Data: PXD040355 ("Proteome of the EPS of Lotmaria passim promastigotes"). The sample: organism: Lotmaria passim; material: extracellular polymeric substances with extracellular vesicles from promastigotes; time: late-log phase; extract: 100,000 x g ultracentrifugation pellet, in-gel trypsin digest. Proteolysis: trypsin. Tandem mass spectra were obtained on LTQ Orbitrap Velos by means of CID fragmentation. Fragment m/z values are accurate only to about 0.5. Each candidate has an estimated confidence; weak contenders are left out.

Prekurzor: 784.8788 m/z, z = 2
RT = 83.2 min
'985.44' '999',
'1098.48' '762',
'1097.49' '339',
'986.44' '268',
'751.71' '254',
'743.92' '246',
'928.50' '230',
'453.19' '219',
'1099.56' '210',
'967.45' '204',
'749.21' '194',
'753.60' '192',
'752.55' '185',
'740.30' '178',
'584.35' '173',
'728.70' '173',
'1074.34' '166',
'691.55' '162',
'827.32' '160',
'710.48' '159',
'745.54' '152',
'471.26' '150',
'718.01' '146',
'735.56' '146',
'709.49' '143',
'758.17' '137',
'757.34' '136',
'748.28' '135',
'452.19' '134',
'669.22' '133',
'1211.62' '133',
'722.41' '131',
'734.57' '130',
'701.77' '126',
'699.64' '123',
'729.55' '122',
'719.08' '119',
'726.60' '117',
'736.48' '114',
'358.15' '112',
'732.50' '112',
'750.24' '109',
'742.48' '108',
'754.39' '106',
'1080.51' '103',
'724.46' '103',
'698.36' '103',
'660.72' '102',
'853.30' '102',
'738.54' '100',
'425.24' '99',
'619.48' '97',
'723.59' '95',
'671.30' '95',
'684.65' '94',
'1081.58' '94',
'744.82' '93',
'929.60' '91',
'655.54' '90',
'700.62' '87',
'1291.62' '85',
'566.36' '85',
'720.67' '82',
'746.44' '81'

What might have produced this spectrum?
1. EEVILGTEYAGEMK - near certain, 99%

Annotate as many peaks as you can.
698.36 → y6
827.32 → y7
928.50 → y8
985.44 → y9
1098.48 → y10
1211.62 → y11
358.15 → b3
471.26 → b4
584.35 → b5
742.48 → b7
1291.62 → b12
967.45 → y9-H2O
1080.51 → y10-H2O
453.19 → b4-H2O
566.36 → b5-H2O
724.46 → b7-H2O
929.60 → y8 M+1
986.44 → y9 M+1
1099.56 → y10 M+1

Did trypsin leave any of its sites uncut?
No.

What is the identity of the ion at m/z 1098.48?
For m/z 1098.48, the assignment is y10: the last 10 residues (LGTEYAGEMK), charge 1+.

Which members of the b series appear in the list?
b3, b4, b5, b7 and b12.

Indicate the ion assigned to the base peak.
You are looking at y9 at m/z 985.44, which corresponds to the last 9 residues (GTEYAGEMK), charge 1+.